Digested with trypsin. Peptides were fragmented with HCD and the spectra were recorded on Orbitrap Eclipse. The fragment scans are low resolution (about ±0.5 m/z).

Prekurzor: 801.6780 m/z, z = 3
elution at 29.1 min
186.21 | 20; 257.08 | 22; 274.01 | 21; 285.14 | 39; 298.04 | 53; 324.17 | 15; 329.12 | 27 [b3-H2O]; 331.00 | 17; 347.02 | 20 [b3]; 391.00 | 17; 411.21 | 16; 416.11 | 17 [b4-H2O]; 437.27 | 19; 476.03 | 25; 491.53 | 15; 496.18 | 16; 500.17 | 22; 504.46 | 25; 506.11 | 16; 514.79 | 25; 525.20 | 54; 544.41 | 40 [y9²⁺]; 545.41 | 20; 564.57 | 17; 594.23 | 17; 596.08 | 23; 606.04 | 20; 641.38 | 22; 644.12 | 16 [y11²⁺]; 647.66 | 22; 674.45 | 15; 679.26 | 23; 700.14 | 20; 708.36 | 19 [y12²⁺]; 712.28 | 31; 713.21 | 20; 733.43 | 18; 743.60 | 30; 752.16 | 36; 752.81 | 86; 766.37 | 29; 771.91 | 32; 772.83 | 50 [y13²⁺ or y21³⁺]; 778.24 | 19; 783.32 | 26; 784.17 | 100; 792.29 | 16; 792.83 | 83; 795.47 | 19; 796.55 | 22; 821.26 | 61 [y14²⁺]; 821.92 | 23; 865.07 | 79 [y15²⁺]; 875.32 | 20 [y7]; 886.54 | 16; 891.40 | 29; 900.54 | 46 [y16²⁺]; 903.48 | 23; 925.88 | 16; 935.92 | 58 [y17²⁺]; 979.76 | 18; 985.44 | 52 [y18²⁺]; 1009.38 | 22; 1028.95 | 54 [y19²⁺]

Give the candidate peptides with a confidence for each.
SMQSVAASPEQEAPDSQDC[+57.0215]THK, secure, 99%

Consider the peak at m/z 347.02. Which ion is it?
m/z: 347.02 | Ion: b3 | Description: the first 3 residues (SMQ), charge 1+